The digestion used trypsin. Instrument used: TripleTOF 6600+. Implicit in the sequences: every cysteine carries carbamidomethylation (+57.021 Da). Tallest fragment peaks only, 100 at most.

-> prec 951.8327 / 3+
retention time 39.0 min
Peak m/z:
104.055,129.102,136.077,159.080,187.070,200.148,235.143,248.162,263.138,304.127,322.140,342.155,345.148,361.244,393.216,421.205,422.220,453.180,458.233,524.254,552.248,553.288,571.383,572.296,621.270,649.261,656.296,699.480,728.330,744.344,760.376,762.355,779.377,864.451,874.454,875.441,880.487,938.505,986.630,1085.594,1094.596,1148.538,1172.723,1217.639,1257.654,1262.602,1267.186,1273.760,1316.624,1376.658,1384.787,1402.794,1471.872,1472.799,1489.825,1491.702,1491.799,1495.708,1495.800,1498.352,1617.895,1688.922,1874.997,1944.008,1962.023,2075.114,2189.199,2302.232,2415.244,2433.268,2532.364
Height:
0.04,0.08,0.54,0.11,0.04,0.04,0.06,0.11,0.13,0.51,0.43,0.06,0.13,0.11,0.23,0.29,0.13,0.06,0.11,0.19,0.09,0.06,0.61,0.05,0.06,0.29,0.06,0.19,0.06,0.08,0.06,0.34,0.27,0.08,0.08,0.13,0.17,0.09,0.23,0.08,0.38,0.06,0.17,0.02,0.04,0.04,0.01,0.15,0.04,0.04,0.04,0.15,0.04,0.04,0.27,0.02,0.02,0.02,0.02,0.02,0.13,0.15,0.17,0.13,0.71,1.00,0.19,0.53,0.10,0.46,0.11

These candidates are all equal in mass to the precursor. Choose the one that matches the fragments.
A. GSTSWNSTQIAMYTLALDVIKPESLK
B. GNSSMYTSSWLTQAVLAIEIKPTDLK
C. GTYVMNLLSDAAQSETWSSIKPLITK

C; GTYVMNLLSDAAQSETWSSIKPLITK. Matches among the b and y ions: 0 for A, 0 for B and 23 for C.

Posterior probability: 0.99
Peak labels:
m/z 248.162: y(2)
m/z 361.244: y(3)
m/z 571.383: y(5)
m/z 699.480: y(6)
m/z 986.630: y(9)
m/z 1172.723: y(10)
m/z 1273.760: y(11)
m/z 1402.794: y(12)
m/z 1489.825: y(13)
m/z 1617.895: y(14)
m/z 1688.922: y(15)
m/z 880.487: y(16)++
m/z 1874.997: y(17)
m/z 1962.023: y(18)
m/z 2075.114: y(19)
m/z 1094.596: y(20)++
m/z 2302.232: y(21)
m/z 2433.268: y(22)
m/z 2532.364: y(23)
m/z 322.140: b(3)
m/z 421.205: b(4)
m/z 552.248: b(5)
m/z 779.377: b(7)
m/z 129.102: y(1)-H2O
m/z 1384.787: y(12)-H2O
m/z 1472.799: y(13)-NH3
m/z 1944.008: y(18)-H2O
m/z 1085.594: y(20)-H2O++
m/z 2415.244: y(22)-H2O
m/z 1257.654: y(23)-H2O++
m/z 304.127: b(3)-H2O
m/z 649.261: b(6)-NH3
m/z 762.355: b(7)-NH3
m/z 874.454: b(8)-H2O
m/z 875.441: b(8)-NH3
m/z 1148.538: b(11)-NH3
m/z 393.216: a(4)
m/z 524.254: a(5)
m/z 187.070: DA internal
m/z 235.143: YV-CO internal
m/z 263.138: YV internal
m/z 104.055: Imm-M
m/z 136.077: Imm-Y